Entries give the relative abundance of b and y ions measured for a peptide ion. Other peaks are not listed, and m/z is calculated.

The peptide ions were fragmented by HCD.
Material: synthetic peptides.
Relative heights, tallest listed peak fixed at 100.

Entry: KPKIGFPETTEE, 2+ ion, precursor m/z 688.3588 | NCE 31
148.060 53 y1
226.155 40 b2
277.103 41 y2
354.250 10 b3
378.151 32 y3
384.742 4 b7^2+
449.263 17 b8^2+
467.334 19 b4
479.198 17 y4
499.787 31 b9^2+
524.355 9 b5
550.311 49 b10^2+
608.241 2 y5
614.832 94 b11^2+
624.311 22 y11^2+
671.424 100 b6
705.294 65 y6
768.477 7 b7
852.362 5 y7
897.519 48 b8
909.384 5 y8
998.567 43 b9
1022.468 4 y9
1099.615 43 b10
1150.563 11 y10
1228.657 15 b11
1247.615 17 y11

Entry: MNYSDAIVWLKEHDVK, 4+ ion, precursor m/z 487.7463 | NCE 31
147.113 36 y1
246.091 35 b2
246.181 88 y2
352.194 6 y8^3+
361.208 7 y3
385.217 4 y9^3+
409.154 8 b3
434.748 22 y7^2+
498.267 21 y4
527.788 100 y8^2+
577.322 92 y9^2+
611.213 17 b5
627.310 30 y5
633.864 7 y10^2+
669.382 19 y11^2+
682.250 25 b6
726.896 17 y12^2+
755.405 50 y6
770.412 28 y13^2+
868.489 65 y7
1054.568 23 y8
1153.636 8 y9

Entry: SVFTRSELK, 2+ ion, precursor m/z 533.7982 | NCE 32
147.113 37 y1
187.108 34 b2
260.197 41 y2
334.176 3 b3
435.224 1 b4
440.748 38 y7^2+
476.271 3 y4
490.282 11 y8^2+
591.325 4 b5
632.373 5 y5
678.357 3 b6
733.420 25 y6
807.400 77 b7
880.489 100 y7
920.484 35 b8

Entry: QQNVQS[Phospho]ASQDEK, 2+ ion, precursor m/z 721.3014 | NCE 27
147.113 22 y1
257.124 60 b2
276.155 64 y2
371.167 23 b3
391.182 49 y3
470.236 36 b4
519.241 31 y4
606.273 84 y5
677.310 58 y6
844.308 100 y7
972.367 47 y8
1071.435 57 y9
1185.478 64 y10

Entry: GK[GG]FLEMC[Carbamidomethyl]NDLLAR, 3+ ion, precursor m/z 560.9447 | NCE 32
175.119 25 y1
236.666 1 y4^2+
246.156 39 y2
300.167 18 b2
345.184 4 b5^2+
351.201 1 y6^2+
359.240 80 y3
410.705 1 b6^2+
431.216 14 y7^2+
447.235 25 b3
472.324 78 y4
496.736 7 y8^2+
560.319 26 b4
587.351 66 y5
689.362 49 b5
701.394 100 y6
820.402 23 b6
861.425 60 y7
980.433 4 b7
992.465 18 y8
1121.508 7 y9
1209.503 3 b9

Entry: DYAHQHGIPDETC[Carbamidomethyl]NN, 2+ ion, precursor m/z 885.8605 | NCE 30
133.061 3 y1
247.104 13 y2
279.098 4 b2
407.134 16 y3
487.194 7 b4
508.182 5 y4
567.752 3 b10^2+
615.252 11 b5
632.273 7 b11^2+
682.797 6 b12^2+
752.311 13 b6
762.812 4 b13^2+
809.333 32 b7
819.834 8 b14^2+
849.304 50 y7
922.417 100 b8
1134.496 7 b10
1156.469 2 y10
1263.539 9 b11
1364.587 4 b12
1524.617 3 b13

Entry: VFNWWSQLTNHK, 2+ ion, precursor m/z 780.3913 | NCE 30
147.113 8 y1
247.144 44 b2
284.172 18 y2
361.187 59 b3
398.215 15 y3
499.262 23 y4
507.262 4 y8^2+
547.266 15 b4
600.301 11 y9^2+
612.346 16 y5
657.323 27 y10^2+
730.857 14 y11^2+
740.405 12 y6
827.437 100 y7
1013.516 98 y8
1199.596 31 y9
1313.639 25 y10

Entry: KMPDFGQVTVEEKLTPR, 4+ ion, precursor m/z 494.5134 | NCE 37
175.119 15 y1
260.143 16 b2
272.172 33 y2
307.703 6 y5^2+
338.660 3 b6^2+
372.224 8 y6^2+
373.219 38 y3
436.745 15 y7^2+
472.222 70 b4
486.303 71 y4
536.803 56 y9^2+
586.338 21 y10^2+
614.398 54 y5
619.291 11 b5
676.312 11 b6
743.441 58 y6
804.371 19 b7
872.484 100 y7
971.552 27 y8
1072.600 25 y9
1171.668 2 y10

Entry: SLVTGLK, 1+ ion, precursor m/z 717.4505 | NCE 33
147.113 21 y1
201.123 52 b2
260.197 18 y2
300.192 21 b3
317.218 49 y3
401.239 9 b4
418.266 100 y4
458.261 22 b5
517.334 49 y5
571.345 6 b6
630.419 3 y6

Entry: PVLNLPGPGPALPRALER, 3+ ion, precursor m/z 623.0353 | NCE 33
175.119 5 y1
197.128 14 b2
310.213 6 b3
424.255 13 b4
537.340 5 b5
588.846 5 y11^2+
617.357 7 y12^2+
665.883 100 y13^2+
722.425 8 y14^2+
779.447 14 y15^2+
835.989 20 y16^2+
885.523 3 y17^2+

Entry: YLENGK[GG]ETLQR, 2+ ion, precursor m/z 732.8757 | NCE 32
175.119 30 y1
277.155 56 b2
303.178 28 y2
406.197 11 b3
416.262 19 y3
444.749 6 y6^2+
473.259 12 y7^2+
517.309 38 y4
520.240 6 b4
525.249 4 b8^2+
530.281 11 y8^2+
594.802 11 y9^2+
646.352 63 y5
651.344 11 y10^2+
888.490 21 y6
945.511 75 y7
1059.554 79 y8
1188.597 100 y9
1301.681 7 y10

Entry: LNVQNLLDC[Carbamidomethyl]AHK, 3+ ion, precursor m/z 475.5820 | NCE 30
147.113 29 y1
228.134 99 b2
284.172 23 y2
315.637 4 y5^2+
327.203 16 b3
355.209 6 y3
372.179 6 y6^2+
455.261 5 b4
485.742 16 y8^2+
515.240 43 y4
549.772 18 y9^2+
569.304 34 b5
599.306 16 y10^2+
630.266 100 y5
639.817 4 b11^2+
656.327 22 y11^2+
682.388 7 b6
743.350 98 y6
856.435 24 y7
970.477 66 y8
1098.536 12 y9

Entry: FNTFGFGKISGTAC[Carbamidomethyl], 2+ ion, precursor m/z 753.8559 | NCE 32
179.048 100 y1
250.086 51 y2
262.119 88 b2
351.133 4 y3
363.166 40 b3
408.155 3 y4
495.187 8 y5
510.235 2 b4
567.256 5 b5
608.271 6 y6
714.325 3 b6
736.366 8 y7
771.346 1 b7
793.387 29 y8
899.441 2 b8
940.456 15 y9
997.477 47 y10
1012.525 6 b9
1099.557 3 b10
1144.546 20 y11
1245.593 11 y12
1257.626 2 b12
1328.663 2 b13
1359.636 1 y13